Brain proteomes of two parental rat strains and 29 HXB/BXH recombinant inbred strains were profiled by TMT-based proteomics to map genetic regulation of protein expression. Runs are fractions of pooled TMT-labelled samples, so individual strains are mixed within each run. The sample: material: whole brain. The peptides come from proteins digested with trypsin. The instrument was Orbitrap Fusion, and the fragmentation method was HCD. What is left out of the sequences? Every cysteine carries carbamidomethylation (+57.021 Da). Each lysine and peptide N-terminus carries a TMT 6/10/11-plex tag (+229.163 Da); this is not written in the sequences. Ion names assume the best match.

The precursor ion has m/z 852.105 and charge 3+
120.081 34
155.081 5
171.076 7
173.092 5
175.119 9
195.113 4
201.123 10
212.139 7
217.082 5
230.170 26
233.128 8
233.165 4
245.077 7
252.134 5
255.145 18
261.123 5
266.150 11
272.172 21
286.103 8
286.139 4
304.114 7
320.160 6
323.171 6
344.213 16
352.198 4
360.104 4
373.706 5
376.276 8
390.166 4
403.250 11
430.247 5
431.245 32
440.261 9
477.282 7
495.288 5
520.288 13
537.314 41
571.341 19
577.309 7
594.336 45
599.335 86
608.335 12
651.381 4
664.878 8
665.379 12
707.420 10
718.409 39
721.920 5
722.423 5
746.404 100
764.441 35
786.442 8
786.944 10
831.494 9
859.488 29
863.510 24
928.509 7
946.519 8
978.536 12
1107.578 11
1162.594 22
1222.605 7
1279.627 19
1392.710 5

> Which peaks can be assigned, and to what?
[(120.08, "imm(F)"), (155.08, "internal GP"), (175.12, "y(1)"), (195.11, "internal PP"), (201.12, "internal LS"), (217.08, "internal TD"), (230.17, "tag ion"), (245.08, "internal DE"), (252.13, "internal GPP"), (255.15, "y(2)-NH3"), (266.15, "internal PPA"), (272.17, "y(2)"), (286.10, "internal STD-H2O"), (286.14, "internal DLG"), (304.11, "internal STD"), (323.17, "internal GPPA"), (344.21, "b(1)"), (360.10, "internal DED"), (403.25, "a(2)"), (431.25, "b(2)"), (440.26, "y(4)"), (520.29, "y(5)-NH3"), (537.31, "y(5)"), (571.34, "a(4)"), (577.31, "y(6)-NH3"), (594.34, "y(6)"), (599.34, "b(4)"), (707.42, "y(7)"), (718.41, "a(5)"), (746.40, "b(5)"), (764.44, "y(8)"), (831.49, "a(6)"), (859.49, "b(6)"), (863.51, "y(9)"), (928.51, "b(7)-H2O"), (946.52, "b(7)"), (978.54, "y(10)"), (1107.58, "y(11)"), (1162.59, "b(9)"), (1222.61, "y(12)"), (1279.63, "y(13)"), (1392.71, "y(14)")]

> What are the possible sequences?
NSPAFLSTDLGDEDVGLGPPAPR
How sure: 0.99